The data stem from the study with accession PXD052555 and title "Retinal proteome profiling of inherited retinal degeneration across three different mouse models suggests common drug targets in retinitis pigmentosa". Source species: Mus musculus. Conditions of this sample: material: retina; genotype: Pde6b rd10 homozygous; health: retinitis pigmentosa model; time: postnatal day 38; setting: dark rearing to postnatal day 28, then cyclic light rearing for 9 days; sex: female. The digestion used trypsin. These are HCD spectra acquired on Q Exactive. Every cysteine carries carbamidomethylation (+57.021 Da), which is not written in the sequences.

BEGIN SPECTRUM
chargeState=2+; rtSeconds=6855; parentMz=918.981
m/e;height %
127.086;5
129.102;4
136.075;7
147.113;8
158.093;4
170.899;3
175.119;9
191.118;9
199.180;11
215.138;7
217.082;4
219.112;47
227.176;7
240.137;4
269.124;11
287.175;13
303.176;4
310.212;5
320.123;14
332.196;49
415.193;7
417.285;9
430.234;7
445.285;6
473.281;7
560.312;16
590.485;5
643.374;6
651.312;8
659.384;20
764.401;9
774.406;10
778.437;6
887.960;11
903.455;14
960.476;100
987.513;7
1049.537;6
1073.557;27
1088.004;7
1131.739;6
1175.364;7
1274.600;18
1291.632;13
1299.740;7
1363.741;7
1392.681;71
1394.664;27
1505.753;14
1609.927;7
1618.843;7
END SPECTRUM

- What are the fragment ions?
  {"175.119": "y1 +R", "303.176": "y2 +Q", "473.281": "y4 +GL", "560.312": "y5 +S", "659.384": "y6 +V", "774.406": "y7 +D", "903.455": "y8 +E", "960.476": "y9 +G", "1073.557": "y10 +I", "1291.632": "y11 +W[+31.9898]", "1392.681": "y12 +T", "1505.753": "y13 +I", "1618.843": "y14 +L", "219.112": "b2 +FA", "332.196": "b3 +L", "445.285": "b4 +I", "764.401": "b6 +TW[+31.9898]", "158.093": "y1-NH3", "1274.600": "y11-NH3", "191.118": "a2", "417.285": "a4", "199.180": "int LI-CO", "215.138": "int IT", "227.176": "int LI", "320.123": "int TW[+31.9898]"}

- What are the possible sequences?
  - FALITW[+31.9898]IGEDVSGLQR	0.90

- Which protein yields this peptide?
  Coactosin-like protein (Cotl1, Q9CQI6), residues 76 to 91.

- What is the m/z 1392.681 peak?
  m/z 1392.681 represents y12, namely the last 12 residues (TWIGEDVSGLQR), charge 1+.

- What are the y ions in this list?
  y1, y2, y4, y5, y6, y7, y8, y9, y10, y11, y12, y13 and y14.